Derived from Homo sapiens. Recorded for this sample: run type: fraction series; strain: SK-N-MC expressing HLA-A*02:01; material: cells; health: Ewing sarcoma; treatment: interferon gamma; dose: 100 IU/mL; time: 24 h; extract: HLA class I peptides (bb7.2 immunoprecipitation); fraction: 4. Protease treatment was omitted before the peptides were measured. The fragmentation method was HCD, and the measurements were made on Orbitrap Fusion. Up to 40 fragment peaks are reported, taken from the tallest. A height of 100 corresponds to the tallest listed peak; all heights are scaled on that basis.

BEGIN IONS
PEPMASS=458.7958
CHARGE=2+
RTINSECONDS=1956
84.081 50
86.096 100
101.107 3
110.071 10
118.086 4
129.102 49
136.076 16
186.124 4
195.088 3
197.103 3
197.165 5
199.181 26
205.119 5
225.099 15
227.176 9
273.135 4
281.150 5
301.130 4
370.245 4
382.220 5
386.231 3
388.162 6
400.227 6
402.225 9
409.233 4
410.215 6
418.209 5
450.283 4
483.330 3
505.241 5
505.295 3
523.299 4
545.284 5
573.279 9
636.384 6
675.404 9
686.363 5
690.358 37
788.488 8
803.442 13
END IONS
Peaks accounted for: 84.081 = K-17 immonium, 86.096 = L/I immonium, 101.107 = a1, 118.086 = y1, 205.119 = y2, 370.245 = internal-GIKA, 386.231 = y8-17^2+, 450.283 = parent-17^2+, 505.295 = y5, 675.404 = y7, 788.488 = y8
Putative peptide: KLGIKATSV - confident
Mods: none
Calculated mass: 915.5753 Da
Matched intensity: 41%
Backbone bonds with an ion: 5 of 8
Taxon: Homo sapiens
Precursor neutral mass: 915.577 Da
Another precursor seems to contribute: ILGKSHYV [z=2] - 227.176 = b2, 281.150 = y2, 418.209 = y3, 505.241 = y4, 636.384 = b6, 690.358 = y6, 803.442 = y7